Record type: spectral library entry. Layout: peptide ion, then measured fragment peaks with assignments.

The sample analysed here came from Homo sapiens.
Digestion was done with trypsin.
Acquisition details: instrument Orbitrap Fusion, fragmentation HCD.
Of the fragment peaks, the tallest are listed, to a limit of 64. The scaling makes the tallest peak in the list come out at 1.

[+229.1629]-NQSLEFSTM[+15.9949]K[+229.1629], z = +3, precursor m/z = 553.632
102.055 0.087 = E immonium
110.071 0.050
120.081 0.562 = F immonium
133.086 0.037
136.075 0.054
173.458 0.298
175.119 0.062
230.170 0.229 = tag ion
243.134 0.055 = int LE
248.180 0.090
262.159 0.061 = y2²⁺
266.157 0.050
271.150 0.151
280.155 0.047
280.684 0.035 = y3-CH4SO²⁺
303.677 0.038 = y3-H2O²⁺
312.683 0.070 = y3²⁺
327.691 0.088
336.697 0.036
338.188 0.131
343.255 0.042
344.212 0.032 = b1
347.193 0.035 = y4-H2O²⁺
376.275 0.509 = y1
433.296 0.047
459.312 0.203 = y2-CH4SO
463.313 0.036
472.269 0.100 = b2
473.328 0.041
489.361 0.035
520.331 0.053
523.310 0.237 = y2
531.309 0.035 = a3
541.292 0.125 = b3-H2O
559.304 0.376 = b3
560.361 0.155 = y3-CH4SO
611.370 0.125
624.359 0.165 = y3
633.415 0.036
634.335 0.035
644.392 0.054 = a4
647.394 0.192 = y4-CH4SO
654.378 0.036 = b4-H2O
667.435 0.083
672.388 0.388 = b4
674.372 0.076
675.370 0.133
693.383 0.041 = y4-H2O
711.392 0.160 = y4
751.463 0.074
751.966 0.093
753.467 0.033
773.436 0.088 = a5
794.461 0.062 = y5-CH4SO
801.431 1.000 = b5
858.458 0.072 = y5
878.405 0.048
879.405 0.048
920.502 0.037 = a6
948.495 0.187 = b6
950.550 0.041
951.566 0.074
1017.521 0.056 = b7-H2O
1036.532 0.035
Probability: 99%

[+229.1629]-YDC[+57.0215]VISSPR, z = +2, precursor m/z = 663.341
110.071 0.218
173.455 0.405
173.465 0.120
175.119 0.298 = y1
230.170 1.000 = tag ion
248.181 0.285
255.145 0.504 = y2-NH3
264.134 0.134
272.172 0.138 = y2
276.166 0.143
324.119 0.226
330.200 0.100
361.211 0.176
376.275 0.430
393.233 0.153 = b1
446.237 0.099 = y4
447.313 0.122
460.280 0.153
490.190 0.164
508.261 0.371 = b2
517.798 0.091
549.308 0.108
630.396 0.122
630.732 0.629
630.838 0.750
631.065 0.533
631.397 0.172
636.736 0.254
648.335 0.266
654.329 0.157 = prec-H2O²⁺
654.832 0.170 = prec-NH3²⁺
658.389 0.118 = y6
659.393 0.818
668.291 0.232 = b3
678.349 0.250
691.383 0.126
730.431 0.300
739.364 0.092 = a4
752.385 0.099
767.360 0.349 = b4
818.419 0.515 = y7
858.490 0.148
867.467 0.201
880.445 0.363 = b5
908.457 0.111
915.453 0.191
915.563 0.177
916.052 0.153
916.451 0.258
917.472 0.153
933.443 0.288 = y8
966.550 0.150
967.476 0.204 = b6
976.076 0.468
1036.495 0.212 = b7-H2O
1043.697 0.105
1054.511 0.162 = b7
1096.507 0.210
1103.557 0.091
1167.540 0.437
1168.547 0.560
1168.641 0.215
1171.550 0.562
1172.633 0.180
Probability: 99%

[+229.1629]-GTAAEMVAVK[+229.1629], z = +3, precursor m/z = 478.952
102.055 0.040 = E immonium
104.053 0.179 = M immonium
133.061 0.020
143.118 0.048 = int VA-CO
171.113 0.033 = int VA
173.455 0.027
173.464 0.010
203.121 0.029 = int MV-CO
230.170 0.092 = tag ion
231.116 0.012 = int MV
248.181 0.020
265.660 0.010
287.191 0.013 = b1
330.182 0.015
375.273 0.020
376.275 0.472 = y1
386.260 0.023
388.239 0.019 = b2
395.701 0.010
414.292 0.016
431.281 0.011 = a3
459.277 0.090 = b3
474.341 0.015
475.344 0.423 = y2
485.328 0.015
490.322 0.011
502.319 0.017 = a4
504.333 0.011
530.314 0.180 = b4
540.336 0.015
545.379 0.025
546.381 0.623 = y3
583.378 0.011
591.366 0.038
599.372 0.026
611.371 0.067
625.700 0.034
631.361 0.094 = a5
638.403 0.010
638.900 0.018
639.399 0.019
639.904 0.020
645.450 0.132 = y4
658.355 0.044
659.356 1.000 = b5
696.459 0.014
700.420 0.010
701.431 0.015
724.457 0.045
728.415 0.025
729.417 0.038
762.402 0.066 = a6
772.386 0.011 = b6-H2O
776.491 0.017 = y5
789.395 0.024
790.397 0.590 = b6
889.464 0.045 = b7
960.504 0.030 = b8
Probability: 99%

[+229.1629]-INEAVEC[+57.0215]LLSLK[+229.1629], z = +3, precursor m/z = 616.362
102.055 0.055 = E immonium
133.043 0.158 = C(cam) immonium
173.128 0.047 = int LS-CO
173.453 0.042
183.149 0.109
199.071 0.057
201.123 0.040 = int LS
211.144 0.078
229.118 0.030 = int VE
230.170 0.079 = tag ion
246.127 0.061
290.080 0.050 = int EC[+57.0215]
298.140 0.056
314.205 0.043 = int LLS
329.191 0.112
340.186 0.081
376.275 0.584 = y1
378.726 0.146
415.250 0.138
423.224 0.072
435.239 0.028
441.236 0.030
443.248 0.085
477.758 0.080
486.266 0.029
489.360 0.399 = y2
500.339 0.050
528.334 0.404
550.266 0.084
558.382 0.035 = y3-H2O
575.389 0.052
576.392 1.000 = y3
586.339 0.147 = b3
599.351 0.090
599.407 0.064
627.403 0.563
657.377 0.591 = b4
663.350 0.155
671.467 0.044 = y4-H2O
689.476 0.470 = y4
698.420 0.033
728.453 0.035 = a5
756.446 0.544 = b5
762.419 0.055
799.468 0.069
802.560 0.098 = y5
837.540 0.038
863.466 0.104
885.489 0.489 = b6
928.510 0.075
954.510 0.365
962.593 0.048 = y6
966.587 0.028
992.509 0.092
1017.525 0.082 = a7
1041.595 0.029
1045.519 0.382 = b7
1049.619 0.034
1067.598 0.039
1105.591 0.033
1138.647 0.093
1158.603 0.143 = b8
1202.645 0.078
1340.706 0.035 = b10-H2O
Probability: 99%